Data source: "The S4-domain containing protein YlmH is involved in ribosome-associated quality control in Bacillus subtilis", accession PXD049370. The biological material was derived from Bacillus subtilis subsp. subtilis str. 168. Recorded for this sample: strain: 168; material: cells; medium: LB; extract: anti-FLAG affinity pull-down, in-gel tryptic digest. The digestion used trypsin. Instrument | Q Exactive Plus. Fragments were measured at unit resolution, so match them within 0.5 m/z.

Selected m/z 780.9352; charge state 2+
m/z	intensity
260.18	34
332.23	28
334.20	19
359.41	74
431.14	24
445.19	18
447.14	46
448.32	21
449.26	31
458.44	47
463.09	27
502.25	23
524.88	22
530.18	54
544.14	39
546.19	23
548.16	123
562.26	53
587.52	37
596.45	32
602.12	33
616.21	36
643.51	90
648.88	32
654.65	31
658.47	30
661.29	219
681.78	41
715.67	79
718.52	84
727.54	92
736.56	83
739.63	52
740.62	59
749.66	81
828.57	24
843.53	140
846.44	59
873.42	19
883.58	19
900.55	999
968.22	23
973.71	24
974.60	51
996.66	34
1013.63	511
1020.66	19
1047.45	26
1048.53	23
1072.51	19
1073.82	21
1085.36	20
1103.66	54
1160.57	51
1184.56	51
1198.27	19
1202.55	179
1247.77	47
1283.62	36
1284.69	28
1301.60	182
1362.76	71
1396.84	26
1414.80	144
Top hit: VVDSFIGQQEVVLK, probability 99%
PTMs: none
Molecular formula: C71H117N17O22
Calculated mass: 1559.8559 Da
Precursor mass error: -0.0 ppm
Cleavages seen: 12 of 13
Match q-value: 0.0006
Source protein: Chemotaxis protein CheA (cheA, P29072)
Protein positions: 625-638
Protein's organism: Bacillus subtilis
Termini: one end was not made by the enzyme
Stretches of unproven order: none
Ion assignments:
260.18: y2
359.41: y3
458.44: y4
530.18: b5-H2O
548.16: b5
587.52: y5
643.51: b6-H2O
661.29: b6
718.52: b7
828.57: b8-H2O
843.53: y7
846.44: b8
883.58: y8-NH3
900.55: y8
974.60: b9
996.66: y9-NH3
1013.63: y9
1103.66: b10
1160.57: y10
1184.56: b11-H2O
1202.55: b11
1247.77: y11
1283.62: b12-H2O
1301.60: b12
1362.76: y12
1396.84: b13-H2O
1414.80: b13